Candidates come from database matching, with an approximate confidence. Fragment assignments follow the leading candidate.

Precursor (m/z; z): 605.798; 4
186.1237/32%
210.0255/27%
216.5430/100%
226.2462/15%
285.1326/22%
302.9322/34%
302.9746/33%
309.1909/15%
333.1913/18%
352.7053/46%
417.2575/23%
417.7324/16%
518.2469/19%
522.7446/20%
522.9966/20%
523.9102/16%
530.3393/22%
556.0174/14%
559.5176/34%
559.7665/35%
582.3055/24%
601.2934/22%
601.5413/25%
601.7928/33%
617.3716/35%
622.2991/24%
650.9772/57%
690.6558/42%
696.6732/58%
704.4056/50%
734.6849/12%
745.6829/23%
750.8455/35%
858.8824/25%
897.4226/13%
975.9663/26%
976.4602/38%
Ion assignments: y3 +KNR 417.26 | y4 +L 530.34 | y5 +S 617.37 | y5 2+ 309.19 | y6 +S 704.41 | y6 2+ 352.71 | y19 2+ 975.97 | y19 3+ 650.98 | y20 3+ +H 696.67 | y21 3+ +F 745.68 | y21 4+ 559.52 | b2 +GK 186.12 | b3 +F 333.19 | b15 2+ 750.85 | b17 2+ +SE 858.88 | parent-H2O 4+ 601.29 | parent-NH3 4+ 601.54 | int(FH) 285.13 | y21 4+ M+1 559.77 | parent-NH3 4+ M+1 601.79 | y19 2+ M+1 976.46
Putative IDs:
1. GKFHSASASRNEGGNSESSLKNR, highly likely
Modified residues: none; Calculated monoisotopic mass: 2419.1589 Da; Share of listed intensity explained: 61%; Protein match: MAX gene-associated protein (MGA, Q8IWI9); Observed mass: 2419.163 Da; Order not fixed by the main ion series: G1-K2, S5-N15, S16-E17, K21-R23

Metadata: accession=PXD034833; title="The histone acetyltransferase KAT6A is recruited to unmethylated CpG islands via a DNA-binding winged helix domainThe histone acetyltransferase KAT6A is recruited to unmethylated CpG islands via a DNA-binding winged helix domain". The specimen is from Homo sapiens. Affinity purification–mass spectrometry to identify interaction partners of the histone acetyltransferase KAT6A. FLAG-HA-tagged wild-type KAT6A, a winged helix WH1 KQ-AA DNA-binding mutant and a FLAG-HA-GFP control were stably expressed in HEK293 cells and immunoprecipitated, in biological triplicates. The sample: strain: HEK293; material: cells; extract: FLAG immunoprecipitation. The protease here was trypsin. Mass spectrometer: Q Exactive HF. Fragmentation method: HCD.